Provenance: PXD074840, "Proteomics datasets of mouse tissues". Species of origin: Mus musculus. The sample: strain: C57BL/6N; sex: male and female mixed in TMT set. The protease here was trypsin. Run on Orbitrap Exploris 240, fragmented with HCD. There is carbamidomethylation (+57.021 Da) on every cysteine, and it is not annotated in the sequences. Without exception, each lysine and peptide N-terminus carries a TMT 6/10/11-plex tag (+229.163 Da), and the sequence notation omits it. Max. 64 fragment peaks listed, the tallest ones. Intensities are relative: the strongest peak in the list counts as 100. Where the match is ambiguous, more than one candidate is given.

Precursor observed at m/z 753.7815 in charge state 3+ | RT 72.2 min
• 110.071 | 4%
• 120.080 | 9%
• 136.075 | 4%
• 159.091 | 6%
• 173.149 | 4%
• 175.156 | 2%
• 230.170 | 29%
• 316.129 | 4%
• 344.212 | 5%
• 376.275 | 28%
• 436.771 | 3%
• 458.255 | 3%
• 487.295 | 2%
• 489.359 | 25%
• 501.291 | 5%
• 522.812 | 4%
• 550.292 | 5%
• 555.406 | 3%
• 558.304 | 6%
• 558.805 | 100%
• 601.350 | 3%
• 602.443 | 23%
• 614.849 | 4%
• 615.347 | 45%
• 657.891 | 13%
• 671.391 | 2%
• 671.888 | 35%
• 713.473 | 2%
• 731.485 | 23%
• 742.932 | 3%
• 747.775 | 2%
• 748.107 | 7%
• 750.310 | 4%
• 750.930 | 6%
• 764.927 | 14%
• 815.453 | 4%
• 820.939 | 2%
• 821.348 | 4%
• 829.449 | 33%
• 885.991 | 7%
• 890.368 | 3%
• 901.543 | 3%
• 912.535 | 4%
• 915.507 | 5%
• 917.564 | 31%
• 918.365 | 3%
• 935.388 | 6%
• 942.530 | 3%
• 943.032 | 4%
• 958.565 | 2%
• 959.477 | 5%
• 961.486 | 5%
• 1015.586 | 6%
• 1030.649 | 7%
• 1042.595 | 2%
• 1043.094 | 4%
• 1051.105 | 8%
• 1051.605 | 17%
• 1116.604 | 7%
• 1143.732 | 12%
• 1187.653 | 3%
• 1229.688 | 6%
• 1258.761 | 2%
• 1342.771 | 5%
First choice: NNGKEDLIWEILK, 99%
Elemental formula: C95[13C]12H174N21[15N]3O28
Matched intensity: 77%
Measured neutral mass: 2258.323 Da
Fragment assignments: 159.091 = immonium W, 230.170 = cleaved tag, 316.129 = internal WE, 344.212 = b1, 376.275 = y1, 436.771 = b4 2+, 458.255 = b2, 489.359 = y2, 501.291 = b5 2+, 550.292 = b6-NH3 2+, 558.805 = b6 2+, 602.443 = y3, 615.347 = b7 2+, 671.888 = b8 2+, 713.473 = y4-H2O, 731.485 = y4, 747.775 = precursor-H2O 3+, 748.107 = precursor-NH3 3+, 764.927 = b9 2+, 820.939 = b10-NH3 2+, 829.449 = b10 2+, 885.991 = b11 2+, 901.543 = y11 2+, 917.564 = y5, 942.530 = b12 2+, 943.032 = b12 2+ isotope, 958.565 = y12 2+, 1030.649 = y6, 1116.604 = b6, 1143.732 = y7, 1229.688 = b7, 1258.761 = y8, 1342.771 = b8